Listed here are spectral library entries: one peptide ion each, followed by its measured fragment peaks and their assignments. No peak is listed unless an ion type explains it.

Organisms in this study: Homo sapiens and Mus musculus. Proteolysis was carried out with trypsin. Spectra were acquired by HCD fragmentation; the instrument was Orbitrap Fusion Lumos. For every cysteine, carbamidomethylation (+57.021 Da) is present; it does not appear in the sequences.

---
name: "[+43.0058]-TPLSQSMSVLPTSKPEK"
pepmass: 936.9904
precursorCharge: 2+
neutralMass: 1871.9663
ions:
  183.1491: 171  # int(PL-CO)
  211.1440: 128  # int(PL)
  224.1029: 209  # b2-H2O
  298.1762: 187  # int(PLS)
  355.1979: 119  # b3
  373.2083: 556  # y3
  414.2348: 321  # int(PTSK)
  426.2350: 169  # int(PLSQ)
  501.3036: 85  # y4
  513.2669: 154  # int(PLSQS)
  588.3353: 91  # y5
  759.8953: 118  # y14²⁺
  760.3964: 199  # y14²⁺ M+1
  786.4351: 999  # y7
  864.9634: 831  # y16²⁺
  899.5193: 425  # y8
  998.5870: 147  # y9
  1085.6187: 381  # y10
  1216.6591: 206  # y11
  1217.6617: 233  # y11 M+1
  1303.6903: 399  # y12
  1304.6935: 457  # y12 M+1
  1431.7500: 132  # y13
  1432.7520: 166  # y13 M+1
  1518.7808: 243  # y14
  1519.7834: 407  # y14 M+1
Probability: 90%

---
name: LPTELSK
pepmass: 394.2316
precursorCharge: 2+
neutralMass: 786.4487
ions:
  147.1129: 103  # y1
  171.1130: 58  # int(PT-CO)
  181.0972: 28  # int(PT-H2O)
  183.1493: 88  # a2
  199.1078: 74  # int(PT)
  203.1028: 18  # int(TE-CO)
  211.1443: 46  # b2
  216.1345: 50  # y2-H2O
  231.0978: 67  # int(TE)
  234.1451: 170  # y2
  310.1402: 76  # int(PTE-H2O)
  328.1506: 154  # int(PTE)
  328.6846: 50  # y6-H2O²⁺
  337.6900: 999  # y6²⁺
  344.1818: 34  # int(TEL)
  347.2292: 159  # y3
  413.2398: 47  # a4
  431.2144: 25  # int(TELS)
  441.2348: 131  # b4
  458.2615: 60  # y4-H2O
  476.2717: 168  # y4
  528.2669: 57  # int(PTELS)
  559.3085: 50  # y5-H2O
  577.3193: 613  # y5
  656.3609: 79  # y6-H2O
  674.3717: 752  # y6
Probability: 98%

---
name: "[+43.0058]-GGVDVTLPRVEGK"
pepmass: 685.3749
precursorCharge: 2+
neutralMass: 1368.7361
ions:
  147.1128: 75  # y1
  204.1343: 118  # y2
  229.1297: 189  # a3
  257.1247: 219  # b3
  272.1244: 116  # int(GVD)
  372.1517: 458  # b4
  450.2700: 42  # y8²⁺
  471.2204: 118  # b5
  499.8040: 120  # y9²⁺
  554.2576: 174  # b6-H2O
  557.3150: 144  # y10²⁺
  572.2682: 80  # b6
  606.8513: 49  # y11²⁺
  635.3621: 90  # y12²⁺
  676.3733: 52  # parent-H2O²⁺
  676.8648: 225  # parent-NH3²⁺
  798.4835: 302  # y7
  899.5311: 999  # y8
  998.5980: 271  # y9
  1113.6255: 624  # y10
  1166.6152: 100  # b11
Probability: 90%